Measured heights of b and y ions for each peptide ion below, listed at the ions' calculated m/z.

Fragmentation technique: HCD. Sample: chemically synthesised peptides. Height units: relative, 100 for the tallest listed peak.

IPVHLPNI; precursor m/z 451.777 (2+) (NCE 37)
(132.102, 17) = y1
(211.144, 8) = b2
(246.145, 9) = y2
(310.213, 1) = b3
(343.198, 26) = y3
(395.235, 2) = y7^2
(447.271, 100) = b4
(456.282, 6) = y4
(560.355, 21) = b5
(593.341, 3) = y5
(771.451, 3) = b7
(789.462, 4) = y7

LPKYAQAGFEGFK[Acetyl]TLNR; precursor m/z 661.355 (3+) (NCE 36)
(175.119, 25) = y1
(211.144, 6) = b2
(289.162, 16) = y2
(337.203, 8) = y5^2
(339.239, 4) = b3
(402.246, 29) = y3
(415.232, 3) = b8^2
(503.294, 92) = y4
(573.340, 4) = b5
(673.399, 79) = y5
(701.398, 15) = b6
(772.435, 10) = b7
(820.468, 26) = y6
(829.457, 22) = b8
(877.489, 100) = y7
(976.525, 9) = b9
(1006.532, 42) = y8
(1153.600, 7) = y9
(1210.621, 9) = y10

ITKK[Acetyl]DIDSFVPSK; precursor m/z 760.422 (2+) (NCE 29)
(147.113, 7) = y1
(215.139, 4) = b2
(234.145, 8) = y2
(331.198, 100) = y3
(343.234, 3) = b3
(430.266, 8) = y4
(513.340, 9) = b4
(545.793, 1) = b9^2
(628.366, 7) = b5
(653.356, 46) = y11^2
(664.366, 7) = y6
(703.880, 26) = y12^2
(741.451, 5) = b6
(779.393, 6) = y7
(856.477, 5) = b7
(892.477, 5) = y8
(943.509, 3) = b8
(1007.504, 18) = y9
(1090.578, 8) = b9
(1177.610, 21) = y10
(1189.646, 34) = b10
(1305.705, 7) = y11

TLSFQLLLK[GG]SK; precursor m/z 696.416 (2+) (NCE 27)
(147.113, 9) = y1
(215.139, 49) = b2
(234.145, 26) = y2
(302.171, 22) = b3
(449.239, 4) = b4
(472.300, 4) = y7^2
(476.283, 46) = y3
(545.835, 10) = y8^2
(577.298, 10) = b5
(589.367, 74) = y4
(645.893, 7) = y10^2
(690.382, 12) = b6
(702.451, 67) = y5
(803.466, 6) = b7
(815.535, 65) = y6
(916.550, 3) = b8
(943.594, 47) = y7
(1090.662, 31) = y8
(1158.688, 9) = b9
(1177.694, 100) = y9

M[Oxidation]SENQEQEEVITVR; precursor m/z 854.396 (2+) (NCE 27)
(175.119, 26) = y1
(235.075, 33) = b2
(274.187, 17) = y2
(364.117, 28) = b3
(375.235, 100) = y3
(478.160, 16) = b4
(488.319, 62) = y4
(587.388, 27) = y5
(606.219, 24) = b5
(672.841, 2) = y11^2
(716.430, 30) = y6
(735.261, 15) = b6
(737.363, 6) = y12^2
(780.879, 1) = y13^2
(845.473, 39) = y7
(863.320, 7) = b7
(973.531, 60) = y8
(992.363, 6) = b8
(1102.574, 53) = y9
(1121.405, 11) = b9
(1220.474, 15) = b10
(1230.632, 24) = y10
(1333.558, 10) = b11
(1344.675, 33) = y11
(1473.718, 7) = y12
(1560.750, 2) = y13

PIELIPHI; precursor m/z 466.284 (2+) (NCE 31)
(132.102, 2) = y1
(211.144, 22) = b2
(269.161, 22) = y2
(340.187, 13) = b3
(366.214, 100) = y3
(400.737, 4) = b7^2
(453.271, 12) = b4
(479.298, 6) = y4
(566.355, 6) = b5
(592.382, 5) = y5
(663.408, 5) = b6
(721.424, 15) = y6
(834.508, 7) = y7

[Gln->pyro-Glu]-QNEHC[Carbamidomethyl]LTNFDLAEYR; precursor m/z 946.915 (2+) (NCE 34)
(175.119, 28) = y1
(226.082, 2) = b2
(338.182, 64) = y2
(355.125, 1) = b3
(467.225, 13) = y3
(492.184, 100) = b4
(538.262, 19) = y4
(651.346, 86) = y5
(652.214, 73) = b5
(765.298, 23) = b6
(766.373, 20) = y6
(769.856, 17) = y12^2
(866.346, 8) = b7
(913.441, 27) = y7
(980.389, 10) = b8
(1027.484, 43) = y8
(1127.458, 6) = b9
(1128.532, 86) = y9
(1241.616, 62) = y10
(1355.568, 4) = b11
(1401.647, 68) = y11
(1426.606, 2) = b12
(1538.706, 3) = y12
(1555.648, 3) = b13

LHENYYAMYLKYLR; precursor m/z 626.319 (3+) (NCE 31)
(175.119, 35) = y1
(251.150, 100) = b2
(288.203, 7) = y2
(346.726, 8) = y5^2
(380.193, 23) = b3
(428.258, 17) = y6^2
(451.266, 59) = y3
(529.297, 22) = y8^2
(579.361, 81) = y4
(610.828, 7) = y9^2
(657.299, 31) = b5
(692.445, 78) = y5
(749.382, 10) = y11^2
(813.903, 63) = y12^2
(820.362, 7) = b6
(855.509, 69) = y6
(891.400, 34) = b7
(986.549, 50) = y7
(1022.440, 18) = b8
(1057.586, 48) = y8
(1185.503, 10) = b9
(1220.650, 20) = y9